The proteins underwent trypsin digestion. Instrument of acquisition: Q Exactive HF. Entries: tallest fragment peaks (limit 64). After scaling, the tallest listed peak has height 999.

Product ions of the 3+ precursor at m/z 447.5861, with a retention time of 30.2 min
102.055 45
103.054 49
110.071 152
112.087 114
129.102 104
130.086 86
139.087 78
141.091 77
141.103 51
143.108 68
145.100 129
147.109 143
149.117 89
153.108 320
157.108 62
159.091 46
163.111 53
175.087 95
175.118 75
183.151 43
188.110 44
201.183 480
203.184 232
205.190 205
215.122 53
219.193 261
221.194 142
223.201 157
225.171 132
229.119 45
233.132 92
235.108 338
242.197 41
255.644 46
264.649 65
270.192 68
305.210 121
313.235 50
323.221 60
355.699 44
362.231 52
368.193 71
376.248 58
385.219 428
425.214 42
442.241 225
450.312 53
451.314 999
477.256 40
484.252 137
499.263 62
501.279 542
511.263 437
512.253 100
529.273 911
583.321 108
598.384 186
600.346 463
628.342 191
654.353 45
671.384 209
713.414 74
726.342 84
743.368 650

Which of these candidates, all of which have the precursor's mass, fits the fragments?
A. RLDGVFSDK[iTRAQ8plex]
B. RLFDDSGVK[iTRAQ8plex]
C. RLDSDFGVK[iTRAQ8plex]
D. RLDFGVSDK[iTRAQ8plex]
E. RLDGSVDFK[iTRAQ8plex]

E: RLDGSVDFK[iTRAQ8plex].

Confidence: almost certain
Peaks accounted for:
y1	451.314
y2	598.384
y3	713.414
b2	270.192
b3	385.219
b4	442.241
b5	529.273
b6	628.342
b7	743.368
b3-NH3	368.193
b4-NH3	425.214
b5-H2O	511.263
b7-NH3	726.342
a2	242.197
a5	501.279
a6	600.346
internal LD	229.119
imm. R-NH3	112.087
tag ion	305.210